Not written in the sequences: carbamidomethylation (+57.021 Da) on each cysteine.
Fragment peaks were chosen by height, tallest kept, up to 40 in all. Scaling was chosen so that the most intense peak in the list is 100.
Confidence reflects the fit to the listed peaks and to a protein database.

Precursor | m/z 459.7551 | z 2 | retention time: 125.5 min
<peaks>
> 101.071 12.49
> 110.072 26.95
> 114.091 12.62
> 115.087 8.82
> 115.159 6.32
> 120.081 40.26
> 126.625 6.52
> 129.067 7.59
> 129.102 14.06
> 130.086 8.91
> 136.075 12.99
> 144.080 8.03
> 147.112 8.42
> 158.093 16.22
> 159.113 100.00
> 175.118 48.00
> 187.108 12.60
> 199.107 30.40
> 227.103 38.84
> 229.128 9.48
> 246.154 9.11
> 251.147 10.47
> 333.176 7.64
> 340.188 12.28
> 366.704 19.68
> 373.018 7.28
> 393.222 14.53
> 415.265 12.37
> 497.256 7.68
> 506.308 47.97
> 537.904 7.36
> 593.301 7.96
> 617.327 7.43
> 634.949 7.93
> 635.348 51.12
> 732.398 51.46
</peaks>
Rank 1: SVPELFAR
Confidence: near certain
Other contenders: none found
Molecular formula: C42H67N11O12
Calculated monoisotopic mass: 917.4971 Da
Mass error: -1.5 ppm
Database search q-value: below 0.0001
Source protein: Phosphatidylserine decarboxylase proenzyme (psd, Q7WIF7)
Precursor neutral mass: 917.496 Da
Peak labels:
175.12 → y1 +R
246.15 → y2 +A
393.22 → y3 +F
506.31 → y4 +L
635.35 → y5 +E
732.40 → y6 +P
366.70 → y6^2
187.11 → b2 +SV
158.09 → y1-NH3
229.13 → y2-NH3
159.11 → a2
199.11 → internal PE-CO
227.10 → internal PE
340.19 → internal PEL
120.08 → imm F

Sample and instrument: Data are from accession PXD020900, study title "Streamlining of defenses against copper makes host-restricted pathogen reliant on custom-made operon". The analysed material came from Bordetella bronchiseptica. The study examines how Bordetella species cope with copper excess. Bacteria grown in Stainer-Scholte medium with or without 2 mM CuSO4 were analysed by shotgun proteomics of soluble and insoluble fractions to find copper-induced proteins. Sample conditions: material: cells; medium: Stainer-Scholte medium. Proteolysis was carried out with trypsin. Spectra from Q Exactive.